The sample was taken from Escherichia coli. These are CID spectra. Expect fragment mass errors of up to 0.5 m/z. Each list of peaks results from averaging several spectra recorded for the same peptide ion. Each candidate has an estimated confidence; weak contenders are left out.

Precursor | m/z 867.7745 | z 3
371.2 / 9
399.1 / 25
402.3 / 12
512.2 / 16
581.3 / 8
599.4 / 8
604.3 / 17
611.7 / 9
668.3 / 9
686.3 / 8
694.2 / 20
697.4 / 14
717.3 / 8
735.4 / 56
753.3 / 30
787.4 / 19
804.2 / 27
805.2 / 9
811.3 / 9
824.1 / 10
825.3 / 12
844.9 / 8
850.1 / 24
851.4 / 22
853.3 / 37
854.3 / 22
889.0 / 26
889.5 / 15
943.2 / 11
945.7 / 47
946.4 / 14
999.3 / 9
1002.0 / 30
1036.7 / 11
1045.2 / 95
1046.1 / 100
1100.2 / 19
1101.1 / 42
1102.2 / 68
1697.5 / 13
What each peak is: y3 +NLR (402.3), y5 +SD (604.3), y6 +I (717.3), y12(2+) (753.3), y14(2+) +VT (853.3), y15(2+) +A (889.0), y16(2+) +I (945.7), y17(2+) +L (1002.0), y17(3+) (668.3), y18(2+) +S (1045.2), y18(3+) (697.4), y19(2+) +I (1102.2), y19(3+) (735.4), y21(3+) +GV (787.4), b4 (399.1), b5 +I (512.2), b8 +SLI (825.3), b17(2+) (943.2), b18(2+) +I (999.3), y18-18(2+) (1036.7), b6-18 (581.3), y14-17(2+) or y14-18(2+) (844.9)
ID: C(pyrocam)VGVISLIAVTHEQQEHISDNLR (99%)
Mods: cyclised carbamidomethylation on C1
Monoisotopic mass: 2600.3017 Da
Matched intensity: 60%
Bond coverage: 11 of 22
Protein match: Putative uric acid sigma-54-dependent transcriptional regulator UacR (uacR, Q46802)
Residues: 109-131
Species: Escherichia coli